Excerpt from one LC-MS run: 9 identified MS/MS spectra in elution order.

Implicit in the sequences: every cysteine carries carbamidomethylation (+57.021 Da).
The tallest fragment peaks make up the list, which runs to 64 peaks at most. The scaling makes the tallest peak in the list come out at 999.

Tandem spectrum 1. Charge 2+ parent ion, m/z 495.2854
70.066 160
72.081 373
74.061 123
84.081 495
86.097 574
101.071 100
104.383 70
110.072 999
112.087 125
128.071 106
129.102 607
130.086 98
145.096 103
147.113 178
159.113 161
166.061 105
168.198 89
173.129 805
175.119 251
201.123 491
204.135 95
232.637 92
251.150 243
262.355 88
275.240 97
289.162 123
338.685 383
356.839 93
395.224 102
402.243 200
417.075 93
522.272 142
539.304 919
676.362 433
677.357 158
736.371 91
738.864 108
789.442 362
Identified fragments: 175.119 = y(1)+, 289.162 = y(2)+, 402.243 = y(3)+, 539.304 = y(4)+, 676.362 = y(5)+, 338.685 = y(5)++, 789.442 = y(6)+, 395.224 = y(6)++, 201.123 = b(2)+, 522.272 = y(4)-NH3+, 74.061 = a(1)+, 173.129 = a(2)+, 251.150 = internal IH, 72.081 = V immonium, 86.097 = L/I immonium, 110.072 = H immonium, 112.087 = R-NH3 immonium
Likeliest peptide: TVIHHINR (almost certain, 99%)
Molecular formula: C43H72N16O11
Error: -0.4 ppm
Bonds covered: 6 of 7

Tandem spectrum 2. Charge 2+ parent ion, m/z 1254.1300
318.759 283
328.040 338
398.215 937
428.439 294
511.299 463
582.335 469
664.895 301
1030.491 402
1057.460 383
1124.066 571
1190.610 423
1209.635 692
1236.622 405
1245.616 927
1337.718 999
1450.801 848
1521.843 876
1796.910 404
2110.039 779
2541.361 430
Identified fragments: 398.215 = y(3)+, 511.299 = y(4)+, 582.335 = y(5)+, 1209.635 = y(10)+, 1337.718 = y(11)+, 1450.801 = y(12)+, 1521.843 = y(13)+, 1057.460 = b(10)+, 1796.910 = b(16)+, 2110.039 = b(19)+, 1124.066 = b(20)++, 1245.616 = p-NH3++
Likeliest peptide: ANEATQENQALKQEIQEALHNK (highly likely, 90%)
Molecular formula: C104H171N33O39
Error: +1.7 ppm
Bonds covered: 9 of 21

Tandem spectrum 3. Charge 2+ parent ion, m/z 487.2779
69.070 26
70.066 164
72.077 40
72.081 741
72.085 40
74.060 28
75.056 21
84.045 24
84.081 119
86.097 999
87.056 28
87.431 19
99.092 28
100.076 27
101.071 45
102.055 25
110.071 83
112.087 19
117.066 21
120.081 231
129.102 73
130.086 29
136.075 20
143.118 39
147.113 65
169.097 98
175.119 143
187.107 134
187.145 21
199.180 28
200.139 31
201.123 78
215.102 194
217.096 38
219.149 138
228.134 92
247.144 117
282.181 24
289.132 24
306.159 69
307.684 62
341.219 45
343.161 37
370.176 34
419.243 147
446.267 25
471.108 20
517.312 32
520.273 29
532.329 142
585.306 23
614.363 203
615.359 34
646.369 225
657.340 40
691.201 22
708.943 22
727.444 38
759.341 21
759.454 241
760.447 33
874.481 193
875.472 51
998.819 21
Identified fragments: 175.119 = y(1)+, 306.159 = y(2)+, 419.243 = y(3)+, 532.329 = y(4)+, 646.369 = y(5)+, 759.454 = y(6)+, 874.481 = y(7)+, 215.102 = b(2)+, 289.132 = y(2)-NH3+, 187.107 = a(2)+, 200.139 = internal LN-CO, 228.134 = internal LN, 341.219 = internal LNI, 343.161 = internal DLN, 72.081 = V immonium, 86.097 = L/I immonium, 87.056 = N immonium, 112.087 = R-NH3 immonium
Likeliest peptide: VDLNILMR (almost certain, 99%)
Molecular formula: C42H76N12O12S
Error: -1.4 ppm
Bonds covered: 7 of 7

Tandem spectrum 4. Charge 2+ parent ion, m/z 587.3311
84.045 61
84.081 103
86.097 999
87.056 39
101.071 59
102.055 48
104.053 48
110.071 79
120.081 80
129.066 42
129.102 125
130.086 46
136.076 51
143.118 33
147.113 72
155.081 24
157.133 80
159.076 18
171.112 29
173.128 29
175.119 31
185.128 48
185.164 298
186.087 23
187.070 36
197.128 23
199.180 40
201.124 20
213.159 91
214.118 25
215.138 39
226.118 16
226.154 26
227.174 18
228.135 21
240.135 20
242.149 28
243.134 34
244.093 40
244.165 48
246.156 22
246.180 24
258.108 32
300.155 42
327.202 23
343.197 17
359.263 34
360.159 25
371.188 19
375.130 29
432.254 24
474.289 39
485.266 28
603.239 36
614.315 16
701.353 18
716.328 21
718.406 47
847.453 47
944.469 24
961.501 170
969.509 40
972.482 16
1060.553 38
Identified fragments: 147.113 = y(1)+, 246.180 = y(2)+, 359.263 = y(3)+, 474.289 = y(4)+, 718.406 = y(6)+, 847.453 = y(7)+, 961.501 = y(8)+, 1060.553 = y(9)+, 213.159 = b(2)+, 327.202 = b(3)+, 129.102 = y(1)-H2O+, 130.086 = y(1)-NH3+, 944.469 = y(8)-NH3+, 185.164 = a(2)+, 214.118 = internal VN, 244.093 = internal NE, 360.159 = internal MLD, 375.130 = internal NEM, 84.045 = E-H2O immonium, 84.081 = K-NH3 immonium, 86.097 = L/I immonium, 87.056 = N immonium, 102.055 = E immonium, 104.053 = M immonium
Likeliest peptide: IVNEMLDLVK (almost certain, 99%)
Molecular formula: C52H92N12O16S
Error: +0.1 ppm
Bonds covered: 8 of 9

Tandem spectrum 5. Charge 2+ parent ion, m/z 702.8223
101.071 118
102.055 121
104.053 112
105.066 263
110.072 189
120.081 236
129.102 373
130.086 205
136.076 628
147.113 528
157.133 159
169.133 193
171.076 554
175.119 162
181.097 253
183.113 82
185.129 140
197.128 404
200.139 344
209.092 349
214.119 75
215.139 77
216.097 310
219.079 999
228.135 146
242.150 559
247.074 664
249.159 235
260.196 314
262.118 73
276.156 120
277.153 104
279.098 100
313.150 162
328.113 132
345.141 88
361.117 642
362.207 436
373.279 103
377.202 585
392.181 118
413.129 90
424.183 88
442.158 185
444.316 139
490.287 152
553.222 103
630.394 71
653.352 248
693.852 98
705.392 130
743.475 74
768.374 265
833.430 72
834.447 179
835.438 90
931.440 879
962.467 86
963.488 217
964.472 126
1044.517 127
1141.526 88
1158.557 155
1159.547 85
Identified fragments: 147.113 = y(1)+, 276.156 = y(2)+, 377.202 = y(3)+, 490.287 = y(4)+, 653.352 = y(5)+, 768.374 = y(6)+, 931.440 = y(7)+, 1044.517 = y(8)+, 1158.557 = y(9)+, 247.074 = b(2)+, 361.117 = b(3)+, 129.102 = y(1)-H2O+, 130.086 = y(1)-NH3+, 219.079 = a(2)+, 197.128 = internal IT-H2O, 200.139 = internal NI-CO, 215.139 = internal IT, 228.135 = internal NI, 249.159 = internal IY-CO, 277.153 = internal IY, 279.098 = internal YD, 392.181 = internal IYD, 442.158 = internal YDY, 102.055 = E immonium, 104.053 = M immonium, 136.076 = Y immonium
Likeliest peptide: DMNIYDYITEK (almost certain, 99%)
Molecular formula: C62H93N13O22S
Error: +1.5 ppm
Bonds covered: 9 of 10

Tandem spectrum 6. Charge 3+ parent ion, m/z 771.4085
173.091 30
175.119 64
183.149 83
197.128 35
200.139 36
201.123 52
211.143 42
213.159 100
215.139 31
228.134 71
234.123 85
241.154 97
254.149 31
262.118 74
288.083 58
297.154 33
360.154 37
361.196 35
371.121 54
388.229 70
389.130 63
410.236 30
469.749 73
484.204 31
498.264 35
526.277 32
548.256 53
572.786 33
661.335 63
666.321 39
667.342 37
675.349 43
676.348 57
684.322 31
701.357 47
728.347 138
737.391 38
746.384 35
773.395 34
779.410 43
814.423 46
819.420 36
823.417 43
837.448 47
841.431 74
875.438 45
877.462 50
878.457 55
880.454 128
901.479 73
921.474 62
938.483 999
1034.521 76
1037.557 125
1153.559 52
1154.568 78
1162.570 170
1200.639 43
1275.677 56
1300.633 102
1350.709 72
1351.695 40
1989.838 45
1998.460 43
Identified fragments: 175.119 = y(1)+, 361.196 = y(2)+, 498.264 = y(3)+, 728.347 = y(5)+, 841.431 = y(6)+, 938.483 = y(7)+, 469.749 = y(7)++, 1037.557 = y(8)+, 262.118 = b(2)+, 1034.521 = b(9)+, 1162.570 = b(10)+, 1275.677 = b(11)+, 823.417 = y(6)-H2O+, 921.474 = y(7)-NH3+, 901.479 = b(8)-H2O+, 572.786 = b(10)-H2O++, 234.123 = a(2)+, 183.149 = internal PI-CO, 197.128 = internal VP, 201.123 = internal TV, 211.143 = internal PI, 213.159 = internal IV, 215.139 = internal LT
Likeliest peptide: NFTVKDLTDQIVPITEHWR (almost certain, 99%)
Molecular formula: C105H162N28O31
Error: +3.3 ppm
Bonds covered: 10 of 18

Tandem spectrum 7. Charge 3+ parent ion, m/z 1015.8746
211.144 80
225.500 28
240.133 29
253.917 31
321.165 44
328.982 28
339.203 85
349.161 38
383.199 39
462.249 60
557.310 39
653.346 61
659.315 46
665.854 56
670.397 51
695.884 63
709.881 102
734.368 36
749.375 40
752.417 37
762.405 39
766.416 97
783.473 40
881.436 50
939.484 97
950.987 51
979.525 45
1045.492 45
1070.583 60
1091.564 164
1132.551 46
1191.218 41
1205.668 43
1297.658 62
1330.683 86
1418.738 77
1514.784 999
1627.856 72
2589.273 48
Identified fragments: 766.416 = y(6)+, 881.436 = y(7)+, 1091.564 = y(9)+, 1330.683 = y(12)+, 665.854 = y(12)++, 1514.784 = y(14)+, 1627.856 = y(15)+, 1297.658 = y(23)++, 211.144 = b(2)+, 670.397 = b(6)+, 783.473 = b(7)+, 1070.583 = b(9)+, 1418.738 = b(12)+, 709.881 = b(12)++, 749.375 = y(6)-NH3+, 979.525 = y(18)-H2O++, 240.133 = internal PAA, 339.203 = internal PIQ, 349.161 = internal PNH, 557.310 = internal PIQFA
Likeliest peptide: IPIQFALTWPNHLPSPAAPLDFETLTR (highly likely, 90%)
Molecular formula: C144H217N35O38
Error: -3.4 ppm
Bonds covered: 11 of 26

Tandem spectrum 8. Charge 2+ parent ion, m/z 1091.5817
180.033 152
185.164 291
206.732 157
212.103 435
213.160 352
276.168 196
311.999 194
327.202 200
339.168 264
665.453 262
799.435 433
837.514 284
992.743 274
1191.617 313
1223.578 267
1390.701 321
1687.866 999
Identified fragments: 1191.617 = y(11)+, 1390.701 = y(13)+, 1687.866 = y(16)+, 213.160 = b(2)+, 327.202 = b(3)+, 185.164 = a(2)+, 212.103 = internal NP
Likeliest peptide: IVNPAPSLAQAVQNAFDKIDA (highly likely, 90%)
Molecular formula: C97H156N26O31
Error: +2.7 ppm
Bonds covered: 5 of 20

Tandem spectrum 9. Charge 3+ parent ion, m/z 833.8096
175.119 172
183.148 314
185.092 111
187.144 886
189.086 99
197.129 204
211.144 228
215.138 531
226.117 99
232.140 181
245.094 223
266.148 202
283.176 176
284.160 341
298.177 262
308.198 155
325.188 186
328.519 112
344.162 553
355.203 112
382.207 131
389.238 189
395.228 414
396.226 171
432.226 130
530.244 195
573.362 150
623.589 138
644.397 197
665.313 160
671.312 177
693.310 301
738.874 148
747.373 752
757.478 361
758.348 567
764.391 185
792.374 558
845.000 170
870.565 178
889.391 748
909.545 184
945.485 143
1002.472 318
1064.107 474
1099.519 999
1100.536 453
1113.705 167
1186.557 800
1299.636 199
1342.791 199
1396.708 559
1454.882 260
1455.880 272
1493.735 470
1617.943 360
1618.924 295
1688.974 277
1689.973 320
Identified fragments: 389.238 = y(3)+, 573.362 = y(5)+, 644.397 = y(6)+, 757.478 = y(7)+, 870.565 = y(8)+, 1113.705 = y(10)+, 1454.882 = y(13)+, 1617.943 = y(14)+, 1688.974 = y(15)+, 845.000 = y(15)++, 1064.107 = y(20)++, 215.138 = b(2)+, 197.129 = b(2)-H2O+, 284.160 = b(3)-H2O+, 355.203 = b(4)-H2O+, 187.144 = a(2)+, 325.188 = internal PVQ, 382.207 = internal GPVQ, 396.226 = internal PVQA, 1455.880 = y(13)+ isotope, 1689.973 = y(15)+ isotope
Likeliest peptide: ITSAGGPVQAYLDIDKIIALALEK (highly likely, 90%)
Molecular formula: C114H191N27O35
Error: +3.0 ppm
Bonds covered: 11 of 23

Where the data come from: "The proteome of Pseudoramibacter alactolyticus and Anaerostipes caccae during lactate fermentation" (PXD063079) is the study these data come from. Species in the dataset: Anaerostipes caccae and Pseudoramibacter alactolyticus. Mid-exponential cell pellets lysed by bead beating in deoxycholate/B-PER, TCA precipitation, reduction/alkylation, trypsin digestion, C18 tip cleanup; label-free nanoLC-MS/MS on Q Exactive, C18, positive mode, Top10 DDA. Conditions of this sample: material: cells; time: mid-exponential phase. The digest was prepared with trypsin. Spectra were recorded on Q Exactive using HCD fragmentation.